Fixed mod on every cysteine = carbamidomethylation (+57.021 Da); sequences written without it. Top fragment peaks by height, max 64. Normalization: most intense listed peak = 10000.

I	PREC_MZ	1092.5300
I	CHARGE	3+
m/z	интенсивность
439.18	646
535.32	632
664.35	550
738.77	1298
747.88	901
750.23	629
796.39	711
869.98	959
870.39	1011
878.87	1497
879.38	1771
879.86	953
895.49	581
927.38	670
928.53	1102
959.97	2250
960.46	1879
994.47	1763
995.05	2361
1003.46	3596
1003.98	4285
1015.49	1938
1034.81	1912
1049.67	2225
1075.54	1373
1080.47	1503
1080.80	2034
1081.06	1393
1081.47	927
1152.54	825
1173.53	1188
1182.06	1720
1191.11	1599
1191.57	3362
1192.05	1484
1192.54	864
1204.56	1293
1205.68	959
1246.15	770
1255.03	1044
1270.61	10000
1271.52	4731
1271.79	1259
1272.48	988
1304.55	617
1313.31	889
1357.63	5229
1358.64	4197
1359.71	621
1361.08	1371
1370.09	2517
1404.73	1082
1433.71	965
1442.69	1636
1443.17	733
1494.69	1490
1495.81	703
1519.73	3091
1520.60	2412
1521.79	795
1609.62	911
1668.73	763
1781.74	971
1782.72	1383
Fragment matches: 535.32 [y5], 664.35 [y6 +E], 928.53 [y8 +TY], 1015.49 [y9 +S], 1173.53 [y11 +AS], 1270.61 [y12 +P], 1357.63 [y13 +S], 1494.69 [y14 +H], 747.88 [y14^2], 879.38 [y16^2 +FN(deam)], 1191.57 [y22^2], 1255.03 [y23^2 +K], 1370.09 [y25^2 +ND], 895.49 [b8], 1204.56 [b11 +PLV], 1404.73 [b13 +SI], 1519.73 [b14 +D], 1781.74 [b16 +FN(deam)], 959.97 [b17^2 +H], 1003.98 [b18^2 +S], 796.39 [y15-18^2], 927.38 [y17-18^2], 1182.06 [y22-18^2], 1246.15 [y23-18^2], 750.23 [b7-17], 439.18 [b8-18^2], 994.47 [b18-18^2], 1609.62 [y15 or y29^2], 1205.68 [b11 iso1], 1271.52 [y12 iso1], 1358.64 [y13 iso1], 1495.81 [y14 iso1], 1520.60 [b14 iso1]
Putative peptide: GVFAYNDKPLVSIDFN(deam)HSPASSTYESSLTK, probable
Modified residues: deamidation on N16
Monoisotopic mass: 3274.5670 Da
Error: +0.4 ppm
Intensity explained: 61%
Backbone bonds with an ion: 14 of 29
Source protein: Type I glyceraldehyde-3-phosphate dehydrogenase (BAE27_14765, A0A1E7YJ75)
Protein's organism: Acidithiobacillus caldus
Measured neutral mass: 3274.568 Da

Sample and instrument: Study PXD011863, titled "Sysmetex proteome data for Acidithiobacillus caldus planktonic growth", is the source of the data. Source organism: Acidithiobacillus caldus. Experimental condition: material: planktonic cells. Cleavage enzyme: trypsin. These spectra were measured on LTQ Orbitrap Elite. Fragment m/z values are accurate only to about 0.5.